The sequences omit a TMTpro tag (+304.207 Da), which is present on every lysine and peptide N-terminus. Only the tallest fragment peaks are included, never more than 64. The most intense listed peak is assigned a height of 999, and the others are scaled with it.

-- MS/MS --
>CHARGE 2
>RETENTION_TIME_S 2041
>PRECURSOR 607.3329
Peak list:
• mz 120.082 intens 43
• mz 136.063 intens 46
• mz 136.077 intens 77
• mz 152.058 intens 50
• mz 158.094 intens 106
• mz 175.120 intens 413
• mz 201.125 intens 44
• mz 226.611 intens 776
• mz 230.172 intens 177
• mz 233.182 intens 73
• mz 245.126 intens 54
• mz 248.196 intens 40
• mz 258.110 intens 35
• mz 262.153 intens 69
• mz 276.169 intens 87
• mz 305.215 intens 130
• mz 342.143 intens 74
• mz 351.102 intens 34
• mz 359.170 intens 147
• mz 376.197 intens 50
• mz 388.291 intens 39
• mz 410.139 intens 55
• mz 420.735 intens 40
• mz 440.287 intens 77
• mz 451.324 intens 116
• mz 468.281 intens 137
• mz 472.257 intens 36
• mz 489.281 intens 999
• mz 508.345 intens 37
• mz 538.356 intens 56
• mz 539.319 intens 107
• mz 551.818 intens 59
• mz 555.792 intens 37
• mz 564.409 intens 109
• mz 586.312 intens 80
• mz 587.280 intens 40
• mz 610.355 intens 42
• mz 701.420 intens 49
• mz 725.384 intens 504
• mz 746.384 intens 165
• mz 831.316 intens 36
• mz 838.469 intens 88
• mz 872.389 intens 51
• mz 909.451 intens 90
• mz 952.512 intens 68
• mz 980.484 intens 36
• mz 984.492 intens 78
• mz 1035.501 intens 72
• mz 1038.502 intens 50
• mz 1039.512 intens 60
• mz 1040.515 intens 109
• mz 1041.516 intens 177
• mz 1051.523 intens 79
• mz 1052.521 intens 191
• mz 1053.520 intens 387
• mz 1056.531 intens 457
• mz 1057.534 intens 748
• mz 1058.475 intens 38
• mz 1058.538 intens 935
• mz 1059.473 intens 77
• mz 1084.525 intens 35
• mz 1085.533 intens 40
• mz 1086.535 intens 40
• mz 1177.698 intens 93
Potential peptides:
* YAADINSR: very high, 99%
PTMs: only the fixed ones
Molecular formula: C46[13C]7H85N13[15N]2O17
Monoisotopic mass: 1212.6423 Da
Precursor mass error: +7.3 ppm
Bonds covered: 7 of 7
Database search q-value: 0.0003
From protein: Serine/threonine-protein kinase SMG1 (Smg1, Q8BKX6)
Location: 2711-2718
Measured neutral mass: 1212.651 Da
Order not fixed by the main ion series: none
Explained peaks: immonium Y 136.077, y1-NH3 158.094, y1 175.120, y2-NH3 245.126, internal AAD 258.110, y2 262.153, cleaved tag 305.215, y3-NH3 359.170, y3 376.197, a1 440.287, b1 468.281, y4-NH3 472.257, y4 489.281, b2 539.319, y5-NH3 587.280, b3 610.355, b4 725.384, y7 746.384, b5 838.469, b6 952.512

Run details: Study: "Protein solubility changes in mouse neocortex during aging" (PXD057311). Organism: Mus musculus. Sample conditions: run type: fraction series; material: neocortex; fraction: basic pH fraction 54. The peptides come from proteins digested with trypsin. Spectra were acquired by HCD fragmentation; the instrument was Orbitrap Exploris 480.